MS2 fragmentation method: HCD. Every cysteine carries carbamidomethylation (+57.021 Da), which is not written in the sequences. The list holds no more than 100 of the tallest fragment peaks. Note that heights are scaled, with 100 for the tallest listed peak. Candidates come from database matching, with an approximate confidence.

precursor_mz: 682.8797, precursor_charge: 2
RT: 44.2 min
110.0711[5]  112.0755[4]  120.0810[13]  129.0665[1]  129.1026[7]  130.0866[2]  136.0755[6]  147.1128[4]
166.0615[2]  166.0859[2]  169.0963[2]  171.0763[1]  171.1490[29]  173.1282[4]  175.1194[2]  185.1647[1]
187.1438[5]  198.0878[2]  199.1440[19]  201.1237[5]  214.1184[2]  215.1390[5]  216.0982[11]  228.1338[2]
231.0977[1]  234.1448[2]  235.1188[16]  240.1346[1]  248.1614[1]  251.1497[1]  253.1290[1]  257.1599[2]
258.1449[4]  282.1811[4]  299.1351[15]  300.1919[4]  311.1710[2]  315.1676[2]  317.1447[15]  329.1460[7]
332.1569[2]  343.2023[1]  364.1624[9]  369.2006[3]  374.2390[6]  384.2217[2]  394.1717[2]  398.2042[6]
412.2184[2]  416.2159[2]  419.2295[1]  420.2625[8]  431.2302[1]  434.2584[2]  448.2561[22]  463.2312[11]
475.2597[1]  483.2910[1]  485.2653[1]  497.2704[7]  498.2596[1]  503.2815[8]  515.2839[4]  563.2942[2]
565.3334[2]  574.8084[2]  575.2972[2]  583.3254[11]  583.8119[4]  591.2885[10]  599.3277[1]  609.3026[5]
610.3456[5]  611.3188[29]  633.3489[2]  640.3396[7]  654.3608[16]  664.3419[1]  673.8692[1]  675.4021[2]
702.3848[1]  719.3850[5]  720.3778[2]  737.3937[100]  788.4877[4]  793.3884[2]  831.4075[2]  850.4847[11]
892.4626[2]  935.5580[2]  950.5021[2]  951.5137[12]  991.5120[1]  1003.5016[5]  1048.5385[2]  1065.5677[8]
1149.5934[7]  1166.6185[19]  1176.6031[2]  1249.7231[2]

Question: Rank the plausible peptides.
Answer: VVTNTIPHEVQK 99%

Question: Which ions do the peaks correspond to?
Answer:
mz,ion
147.11,y1
374.24,y3
503.28,y4
640.34,y5
737.39,y6
369.20,y6^2
850.48,y7
1065.57,y9
1166.62,y10
583.81,y10^2
633.35,y11^2
199.14,b2
300.19,b3
515.28,b5
991.51,b9
129.10,y1-H2O
130.09,y1-NH3
257.16,y2-H2O
258.14,y2-NH3
485.27,y4-H2O
719.39,y6-H2O
1048.54,y9-NH3
1149.59,y10-NH3
574.81,y10-H2O^2
575.30,y10-NH3^2
282.18,b3-H2O
497.27,b5-H2O
498.26,b5-NH3
171.15,a2
673.87,parent-H2O^2
173.13,internal-VT-CO
187.14,internal-TI-CO
198.09,internal-TN-H2O
201.12,internal-VT
215.14,internal-TI
216.10,internal-TN
228.13,internal-VQ
235.12,internal-PH
299.14,internal-TNT-H2O
315.17,internal-VTN
317.14,internal-TNT
364.16,internal-PHE
416.22,internal-VTNT
463.23,internal-PHEV
591.29,internal-PHEVQ
110.07,imm H

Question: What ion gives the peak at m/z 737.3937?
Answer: What appears at m/z 737.3937 is y6, namely the last 6 residues (PHEVQK), charge 1+.